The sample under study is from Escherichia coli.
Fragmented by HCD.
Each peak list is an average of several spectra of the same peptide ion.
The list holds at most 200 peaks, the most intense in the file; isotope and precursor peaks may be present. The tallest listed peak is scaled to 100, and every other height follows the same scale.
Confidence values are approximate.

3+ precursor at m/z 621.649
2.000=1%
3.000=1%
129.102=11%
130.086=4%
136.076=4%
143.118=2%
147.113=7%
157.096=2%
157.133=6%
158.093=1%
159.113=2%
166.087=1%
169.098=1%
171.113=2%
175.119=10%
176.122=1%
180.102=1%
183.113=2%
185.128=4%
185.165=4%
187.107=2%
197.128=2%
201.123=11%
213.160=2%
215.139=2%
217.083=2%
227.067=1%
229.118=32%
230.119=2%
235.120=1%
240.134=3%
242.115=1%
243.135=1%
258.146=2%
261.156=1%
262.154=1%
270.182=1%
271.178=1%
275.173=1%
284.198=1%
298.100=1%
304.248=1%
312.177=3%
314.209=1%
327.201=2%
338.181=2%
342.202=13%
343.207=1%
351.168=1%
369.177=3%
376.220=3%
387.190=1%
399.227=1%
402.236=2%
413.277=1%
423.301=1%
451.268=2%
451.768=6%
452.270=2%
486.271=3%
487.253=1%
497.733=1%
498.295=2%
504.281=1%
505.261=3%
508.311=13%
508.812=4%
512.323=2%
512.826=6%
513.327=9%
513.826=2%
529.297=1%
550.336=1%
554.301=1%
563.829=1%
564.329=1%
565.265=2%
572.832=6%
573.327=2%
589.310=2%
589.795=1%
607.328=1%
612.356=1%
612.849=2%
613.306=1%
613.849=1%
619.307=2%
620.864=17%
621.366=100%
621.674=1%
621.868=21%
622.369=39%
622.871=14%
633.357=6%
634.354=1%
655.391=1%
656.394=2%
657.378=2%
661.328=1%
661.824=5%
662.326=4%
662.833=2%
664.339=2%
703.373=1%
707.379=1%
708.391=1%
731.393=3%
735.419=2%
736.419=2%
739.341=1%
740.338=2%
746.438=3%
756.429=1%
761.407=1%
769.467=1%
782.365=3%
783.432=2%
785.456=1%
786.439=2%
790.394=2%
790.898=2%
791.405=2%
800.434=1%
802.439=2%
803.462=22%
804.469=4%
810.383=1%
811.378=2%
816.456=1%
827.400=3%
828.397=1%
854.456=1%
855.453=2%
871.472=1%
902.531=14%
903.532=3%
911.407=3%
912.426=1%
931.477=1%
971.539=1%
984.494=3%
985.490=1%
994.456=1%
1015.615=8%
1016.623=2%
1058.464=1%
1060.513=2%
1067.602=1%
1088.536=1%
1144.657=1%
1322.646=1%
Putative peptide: VSPSGIPHC(cam)QFVLEHR
ID confidence: 0.90
Modified residues: carbamidomethylation on C9
Calculated monoisotopic mass: 1861.9257 Da
Protein match: Replication restart protein PriB (priB, P07013)
Position in protein: 19-34
Identified fragments: 175.119 is y1, 312.177 is y2, 554.301 is y4, 800.434 is y6, 1088.536 is y8, 613.306 is y9(2+), 1322.646 is y10, 661.824 is y10(2+), 790.394 is y13(2+), 187.107 is b2, 158.093 is y1-17, 169.098 is b2-18, 159.113 is a2, 176.122 is y1 M+1, 662.326 is y10(2+) M+1, 662.833 is y10(2+) M+2, 790.898 is y13(2+) M+1, 791.405 is y13(2+) M+2